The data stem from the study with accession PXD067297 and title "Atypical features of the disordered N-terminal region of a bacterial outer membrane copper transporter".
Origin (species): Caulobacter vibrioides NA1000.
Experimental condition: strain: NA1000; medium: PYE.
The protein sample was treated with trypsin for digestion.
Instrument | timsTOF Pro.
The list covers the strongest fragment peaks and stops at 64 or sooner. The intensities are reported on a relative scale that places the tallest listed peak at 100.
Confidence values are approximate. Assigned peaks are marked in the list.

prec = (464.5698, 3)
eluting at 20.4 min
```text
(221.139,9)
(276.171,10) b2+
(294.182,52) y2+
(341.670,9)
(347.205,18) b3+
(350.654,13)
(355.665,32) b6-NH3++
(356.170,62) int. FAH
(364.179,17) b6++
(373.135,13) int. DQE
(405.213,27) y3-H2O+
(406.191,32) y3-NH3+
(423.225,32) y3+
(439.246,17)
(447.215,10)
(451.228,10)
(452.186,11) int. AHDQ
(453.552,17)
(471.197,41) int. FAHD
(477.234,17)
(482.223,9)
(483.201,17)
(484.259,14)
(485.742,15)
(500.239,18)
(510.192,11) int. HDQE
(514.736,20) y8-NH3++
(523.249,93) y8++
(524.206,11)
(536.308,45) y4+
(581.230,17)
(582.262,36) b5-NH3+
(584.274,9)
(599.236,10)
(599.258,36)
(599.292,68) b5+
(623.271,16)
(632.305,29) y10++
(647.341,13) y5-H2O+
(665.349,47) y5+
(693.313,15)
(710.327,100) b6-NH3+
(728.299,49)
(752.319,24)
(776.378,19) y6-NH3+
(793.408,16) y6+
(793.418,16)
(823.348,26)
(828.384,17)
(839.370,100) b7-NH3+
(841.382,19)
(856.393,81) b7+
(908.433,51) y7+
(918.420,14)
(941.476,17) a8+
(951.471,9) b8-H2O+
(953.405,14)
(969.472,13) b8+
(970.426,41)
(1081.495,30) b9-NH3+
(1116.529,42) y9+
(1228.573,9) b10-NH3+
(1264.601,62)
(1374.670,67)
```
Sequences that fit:
1) KFAHDQELEFK (0.99)
Mass error: -0.4 ppm | Share of listed intensity explained: 65% | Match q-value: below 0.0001 | Protein match: DUF1476 domain-containing protein (CCNA_02575, A0A0H3CAW0) | Residues: 14-24 | Organism: Caulobacter vibrioides